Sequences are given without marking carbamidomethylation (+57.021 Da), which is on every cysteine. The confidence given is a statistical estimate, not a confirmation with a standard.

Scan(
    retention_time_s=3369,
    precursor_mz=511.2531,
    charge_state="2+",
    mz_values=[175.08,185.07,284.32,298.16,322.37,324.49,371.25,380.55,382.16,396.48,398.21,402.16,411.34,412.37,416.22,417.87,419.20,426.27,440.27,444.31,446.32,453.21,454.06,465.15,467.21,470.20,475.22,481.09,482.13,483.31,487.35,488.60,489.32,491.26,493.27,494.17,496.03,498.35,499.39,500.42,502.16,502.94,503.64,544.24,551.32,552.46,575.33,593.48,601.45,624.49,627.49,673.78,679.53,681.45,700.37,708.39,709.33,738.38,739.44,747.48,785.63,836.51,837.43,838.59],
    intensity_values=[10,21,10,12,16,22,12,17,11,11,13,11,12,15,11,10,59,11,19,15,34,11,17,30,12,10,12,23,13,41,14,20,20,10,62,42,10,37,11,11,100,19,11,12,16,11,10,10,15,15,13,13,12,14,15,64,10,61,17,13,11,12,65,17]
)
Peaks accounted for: 175.08 is y_1; 185.07 is b_2; 284.32 is b_3; 322.37 is y_2; 419.20 is y_7²⁺; 470.20 is b_5; 502.16 is p-H2O²⁺; 681.45 is y_5; 700.37 is b_7; 738.38 is y_6; 739.44 is y_6 13C; 837.43 is y_7; 838.59 is y_7 13C
Top candidate: IAVGEDDFR 99%
Elemental formula: C44H68N12O16; Theoretical neutral mass: 1020.4876 Da; Mass error: +3.9 ppm; Explained intensity: 32%; Backbone bonds with an ion: 6 of 8; Source protein: Uncharacterized protein (MXAN_1453, Q1DCB3); Taxon: Myxococcus xanthus; Measured neutral mass: 1020.492 Da; Peptide ends: one end was not made by the enzyme

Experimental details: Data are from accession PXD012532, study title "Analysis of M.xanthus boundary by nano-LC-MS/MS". This sample is of Myxococcus xanthus DK 1622 origin. Sample conditions: strain: DK1622; material: colony cells from interaction zone; medium: CTT agar (1.5%); pairing: wild type with wild type (non-boundary); genotype: wild type. The sample was digested using trypsin. Instrument and fragmentation method: LTQ Orbitrap Velos, CID. Low-resolution MS/MS; allow 0.5 m/z on fragment masses.